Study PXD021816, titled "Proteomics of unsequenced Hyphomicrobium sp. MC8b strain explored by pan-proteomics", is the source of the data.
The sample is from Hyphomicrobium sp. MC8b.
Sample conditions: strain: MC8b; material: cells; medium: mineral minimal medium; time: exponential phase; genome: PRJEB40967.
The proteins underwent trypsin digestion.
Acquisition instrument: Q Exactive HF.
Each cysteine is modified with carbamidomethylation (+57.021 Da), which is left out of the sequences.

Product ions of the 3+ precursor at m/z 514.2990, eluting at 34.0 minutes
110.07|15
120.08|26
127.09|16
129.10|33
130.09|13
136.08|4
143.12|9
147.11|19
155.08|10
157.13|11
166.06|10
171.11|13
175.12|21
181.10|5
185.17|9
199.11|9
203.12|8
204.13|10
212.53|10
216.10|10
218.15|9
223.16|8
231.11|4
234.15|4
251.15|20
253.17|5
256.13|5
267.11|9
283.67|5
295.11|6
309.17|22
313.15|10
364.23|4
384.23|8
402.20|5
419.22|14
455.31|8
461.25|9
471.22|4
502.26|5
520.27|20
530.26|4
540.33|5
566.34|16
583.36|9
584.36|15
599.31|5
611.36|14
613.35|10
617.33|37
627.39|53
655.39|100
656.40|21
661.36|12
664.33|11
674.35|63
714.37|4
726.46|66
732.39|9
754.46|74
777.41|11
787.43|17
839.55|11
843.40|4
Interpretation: IRNVTAVLGPTNTGK [0.99]
Modifications: none | Precursor error: +1.2 ppm | Intensity explained: 68% | Observed mass: 1539.875 Da | Stretches of unproven order: I1-N3, V4-T5, N12-T13
Explained peaks: 127.09: b2-NH3++, 129.10: y1-H2O+, 130.09: y1-NH3+, 143.12: internal AV-CO, 147.11: y1+, 155.08: internal GP, 171.11: internal AV, 181.10: internal PT-H2O, 199.11: internal PT, 204.13: y2+, 216.10: internal TN, 253.17: b2-NH3+, 256.13: internal GPT, 283.67: b5-H2O++, 309.17: y6++, 313.15: internal PTN, 384.23: b3+, 402.20: y4-NH3+, 419.22: y4+, 471.22: internal PTNTG, 502.26: y5-H2O+, 520.27: y5+, 566.34: b5-H2O+, 584.36: b5+, 599.31: y6-H2O+, 617.33: y6+, 627.39: a6+, 655.39: b6+, 674.35: y7+, 726.46: a7+, 754.46: b7+, 787.43: y8+